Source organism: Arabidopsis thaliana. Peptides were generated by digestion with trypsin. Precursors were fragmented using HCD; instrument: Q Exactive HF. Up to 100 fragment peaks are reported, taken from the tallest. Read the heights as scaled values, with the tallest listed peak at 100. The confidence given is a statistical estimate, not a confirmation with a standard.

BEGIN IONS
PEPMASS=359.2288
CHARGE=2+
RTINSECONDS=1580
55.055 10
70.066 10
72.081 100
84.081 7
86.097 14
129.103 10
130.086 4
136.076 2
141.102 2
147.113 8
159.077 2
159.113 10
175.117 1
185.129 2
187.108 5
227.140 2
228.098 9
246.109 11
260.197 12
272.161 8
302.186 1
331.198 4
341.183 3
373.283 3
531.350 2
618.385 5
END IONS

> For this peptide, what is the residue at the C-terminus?
That is lysine (K).

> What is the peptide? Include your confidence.
VSSALLK [99%]

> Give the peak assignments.
  147.113 y1
  260.197 y2
  373.283 y3
  531.350 y5
  618.385 y6
  187.108 b2
  129.103 y1-H2O
  130.086 y1-NH3
  159.113 a2
  159.077 internal SA
  185.129 internal AL
  228.098 internal SSA-H2O
  246.109 internal SSA
  272.161 internal SAL
  72.081 imm. V
  84.081 imm. K-NH3
  86.097 imm. L/I

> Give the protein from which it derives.
Nitrogen regulatory protein P-II homolog (GLB1, Q9ZST4), residues 89 to 95 (other genes whose proteins hold it: 3).

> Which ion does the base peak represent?
The peak at m/z 72.081 is imm. V: the immonium ion of valine.

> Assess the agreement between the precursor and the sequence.
Error -0.3 ppm vs. calculated m/z 359.2289.